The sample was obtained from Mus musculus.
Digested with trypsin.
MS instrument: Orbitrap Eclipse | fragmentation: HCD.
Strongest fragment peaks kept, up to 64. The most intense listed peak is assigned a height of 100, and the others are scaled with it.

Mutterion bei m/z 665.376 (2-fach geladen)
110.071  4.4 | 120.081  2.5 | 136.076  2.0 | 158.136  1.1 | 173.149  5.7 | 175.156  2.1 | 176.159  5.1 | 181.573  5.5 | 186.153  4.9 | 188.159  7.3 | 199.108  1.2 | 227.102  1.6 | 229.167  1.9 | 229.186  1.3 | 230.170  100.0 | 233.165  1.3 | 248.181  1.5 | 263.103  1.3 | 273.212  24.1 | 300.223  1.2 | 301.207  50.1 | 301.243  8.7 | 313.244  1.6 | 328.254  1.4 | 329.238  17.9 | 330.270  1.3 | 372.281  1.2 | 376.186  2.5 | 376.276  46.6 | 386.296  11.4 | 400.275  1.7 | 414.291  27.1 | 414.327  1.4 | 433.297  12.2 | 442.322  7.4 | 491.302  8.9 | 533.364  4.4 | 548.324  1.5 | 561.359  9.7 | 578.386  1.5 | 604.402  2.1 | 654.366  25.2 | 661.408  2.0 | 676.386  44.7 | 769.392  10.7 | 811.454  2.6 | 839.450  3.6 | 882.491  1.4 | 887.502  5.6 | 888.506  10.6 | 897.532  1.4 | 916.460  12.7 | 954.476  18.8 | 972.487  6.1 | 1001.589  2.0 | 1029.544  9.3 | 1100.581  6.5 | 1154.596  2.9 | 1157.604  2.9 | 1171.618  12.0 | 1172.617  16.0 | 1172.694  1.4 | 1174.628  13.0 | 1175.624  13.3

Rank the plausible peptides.
[+229.1629]-ALFDYDK[+229.1629] (firm)

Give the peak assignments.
{"intact tag": 230.17, "b1": 301.21, "y1": 376.28, "b4": 676.39, "b2": 414.29, "y3": 654.37, "a1": 273.21, "b6": 954.48, "y5": 916.46, "a2": 386.30, "y4": 769.39, "b3": 561.36, "y6": 1029.54, "y2": 491.30, "a3": 533.36, "b5": 839.45, "a5": 811.45, "immonium F": 120.08, "int. LFD": 376.19, "immonium Y": 136.08, "int. FD": 263.10}

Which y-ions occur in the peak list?
y1, y2, y3, y4, y5 and y6.

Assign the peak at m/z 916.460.
The ion observed at m/z 916.460 is y5. It represents the last 5 residues (FDYDK), charge 1+.

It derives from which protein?
Disks large homolog 4 (Dlg4, Q62108), residues 435 to 441; it is shared, with other genes numbering 1.

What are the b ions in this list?
b1, b2, b3, b4, b5 and b6.